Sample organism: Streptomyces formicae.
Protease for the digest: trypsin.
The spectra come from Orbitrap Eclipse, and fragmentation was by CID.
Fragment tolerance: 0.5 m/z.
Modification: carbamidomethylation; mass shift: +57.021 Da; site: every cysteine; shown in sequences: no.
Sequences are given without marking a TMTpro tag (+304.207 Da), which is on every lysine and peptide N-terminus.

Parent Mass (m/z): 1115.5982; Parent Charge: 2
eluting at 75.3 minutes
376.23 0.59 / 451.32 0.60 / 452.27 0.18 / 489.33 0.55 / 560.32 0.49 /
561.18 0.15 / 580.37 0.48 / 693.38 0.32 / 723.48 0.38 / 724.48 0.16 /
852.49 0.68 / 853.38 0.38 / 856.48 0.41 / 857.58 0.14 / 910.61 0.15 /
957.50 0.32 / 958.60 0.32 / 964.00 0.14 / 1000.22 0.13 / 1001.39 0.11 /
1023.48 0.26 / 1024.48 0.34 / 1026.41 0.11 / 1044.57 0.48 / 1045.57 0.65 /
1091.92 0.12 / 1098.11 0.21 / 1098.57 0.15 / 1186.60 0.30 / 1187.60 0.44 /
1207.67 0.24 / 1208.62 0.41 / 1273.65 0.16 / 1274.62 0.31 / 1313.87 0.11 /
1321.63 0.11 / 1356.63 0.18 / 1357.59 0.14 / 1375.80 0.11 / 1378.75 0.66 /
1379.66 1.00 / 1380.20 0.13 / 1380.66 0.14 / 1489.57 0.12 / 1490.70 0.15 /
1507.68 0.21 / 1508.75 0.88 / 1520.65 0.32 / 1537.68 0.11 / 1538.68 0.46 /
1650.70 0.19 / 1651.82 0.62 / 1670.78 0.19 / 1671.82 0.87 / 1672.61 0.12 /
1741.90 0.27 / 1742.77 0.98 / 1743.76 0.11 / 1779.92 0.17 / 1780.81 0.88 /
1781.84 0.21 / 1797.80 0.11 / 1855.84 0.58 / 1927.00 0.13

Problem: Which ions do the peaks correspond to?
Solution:
451.32	y1 +K
580.37	y2 +E
693.38	y3 +L
856.48	y4 +Y
957.50	y5 +T
1044.57	y6 +S
1207.67	y7 +Y
1321.63	y8 +N
1378.75	y9 +G
1507.68	y10 +E
1670.78	y11 +Y
1741.90	y12 +A
376.23	b1 +A
489.33	b2 +I
560.32	b3 +A
723.48	b4 +Y
852.49	b5 +E
1023.48	b7 +GN
1186.60	b8 +Y
1273.65	b9 +S
1537.68	b11 +TY
1650.70	b12 +L
1779.92	b13 +E
1490.70	y10-NH3
1356.63	b10-H2O
452.27	y1 isotope
561.18	b3 isotope
724.48	b4 isotope
853.38	b5 isotope
857.58	y4 isotope
1357.59	b10-H2O isotope

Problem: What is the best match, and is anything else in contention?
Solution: AIAYEGNYSTYLEK
Reliability: confident